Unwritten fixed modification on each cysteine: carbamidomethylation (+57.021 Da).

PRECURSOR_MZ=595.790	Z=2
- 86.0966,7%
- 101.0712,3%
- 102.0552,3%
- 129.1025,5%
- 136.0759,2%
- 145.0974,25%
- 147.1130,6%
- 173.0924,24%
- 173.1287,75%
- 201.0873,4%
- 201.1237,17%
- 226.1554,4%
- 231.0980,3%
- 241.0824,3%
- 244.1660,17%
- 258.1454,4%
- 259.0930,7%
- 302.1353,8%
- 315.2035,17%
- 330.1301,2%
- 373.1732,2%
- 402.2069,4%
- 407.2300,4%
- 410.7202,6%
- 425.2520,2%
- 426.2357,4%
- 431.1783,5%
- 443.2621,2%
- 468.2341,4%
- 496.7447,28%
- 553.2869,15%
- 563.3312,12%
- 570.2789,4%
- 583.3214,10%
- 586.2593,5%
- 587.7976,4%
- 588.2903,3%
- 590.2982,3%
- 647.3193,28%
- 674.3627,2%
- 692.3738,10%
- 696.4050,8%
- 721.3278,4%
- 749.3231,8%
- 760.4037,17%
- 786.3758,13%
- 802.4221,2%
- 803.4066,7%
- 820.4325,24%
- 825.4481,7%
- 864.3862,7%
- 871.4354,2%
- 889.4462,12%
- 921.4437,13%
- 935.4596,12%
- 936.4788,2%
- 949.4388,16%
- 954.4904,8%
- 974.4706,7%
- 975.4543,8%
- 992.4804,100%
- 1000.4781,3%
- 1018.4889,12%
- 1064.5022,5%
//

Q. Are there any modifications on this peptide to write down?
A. Yes. Reportable: oxidation on M7.

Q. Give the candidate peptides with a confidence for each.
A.
1. TAEELGM(ox)QPAK, 98%

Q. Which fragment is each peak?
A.
| m/z | ion |
|---|---|
| 86.10 | imm L/I |
| 101.07 | imm Q |
| 102.06 | imm E |
| 129.10 | y1-H2O |
| 145.10 | a2 |
| 147.11 | y1 |
| 173.09 | b2 |
| 201.12 | y2-NH3 |
| 302.14 | b3 |
| 315.20 | y3 |
| 330.13 | int AEE |
| 425.25 | y4-H2O |
| 426.24 | y4-NH3 |
| 431.18 | b4 |
| 443.26 | y4 |
| 583.32 | y6-CH4SO |
| 590.30 | y5 |
| 647.32 | y6 |
| 696.41 | y7-CH4SO |
| 760.40 | y7 |
| 825.45 | y8-CH4SO |
| 871.44 | y8-H2O |
| 889.45 | y8 |
| 954.49 | y9-CH4SO |
| 1000.48 | y9-H2O |
| 1018.49 | y9 |

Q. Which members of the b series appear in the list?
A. b2, b3 and b4.

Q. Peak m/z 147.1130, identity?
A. The peak at m/z 147.1130 comes from y1, that is, the last residue (K), charge 1+.